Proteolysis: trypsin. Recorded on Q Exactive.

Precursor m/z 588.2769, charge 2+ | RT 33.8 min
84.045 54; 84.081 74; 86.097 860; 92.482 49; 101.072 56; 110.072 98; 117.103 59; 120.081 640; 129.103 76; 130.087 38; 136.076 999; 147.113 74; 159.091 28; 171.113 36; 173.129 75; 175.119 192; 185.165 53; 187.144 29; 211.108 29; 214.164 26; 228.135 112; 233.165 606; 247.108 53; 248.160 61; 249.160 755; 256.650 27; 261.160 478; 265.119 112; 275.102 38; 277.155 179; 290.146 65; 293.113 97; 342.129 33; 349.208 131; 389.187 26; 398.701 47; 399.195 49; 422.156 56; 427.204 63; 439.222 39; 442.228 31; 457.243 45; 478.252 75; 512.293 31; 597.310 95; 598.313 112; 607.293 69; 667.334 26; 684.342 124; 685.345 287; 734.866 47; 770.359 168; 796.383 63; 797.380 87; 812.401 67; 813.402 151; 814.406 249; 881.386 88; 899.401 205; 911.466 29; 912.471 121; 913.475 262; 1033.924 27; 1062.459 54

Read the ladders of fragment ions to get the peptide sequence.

For precursor m/z 588.2769 and charge 2+: neutral mass 1174.539 Da.

y series (read from the C-terminus; start 19.018, water plus a proton):
y1 147.113: +128.095 = K
y2 248.160: +101.047 = T
y3 349.208: +101.048 = T
y4 478.252: +129.044 = E
y5 607.293: +129.041 = E
y6 770.359: +163.066 = Y
y7 899.401: +129.042 = E
y8 1062.459: +163.058 = Y
End of the y ladder to MH+: 113.09 = L/I

LYEYEETTK, calculated mass 1174.539 Da, is the peptide that was matched. Note that the steps do not separate L from I.

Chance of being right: 0.99
Annotated peaks: 84.045 Imm-E-18, 84.081 Imm-K-17, 86.097 Imm-L/I, 129.103 y1-18, 130.087 y1-17, 136.076 Imm-Y, 147.113 y1, 248.160 y2, 249.160 a2, 265.119 internal YE-28, 275.102 internal YE-18, 277.155 b2, 293.113 internal YE, 349.208 y3, 422.156 internal EYE, 478.252 y4, 607.293 y5, 770.359 y6, 881.386 y7-18, 899.401 y7, 1062.459 y8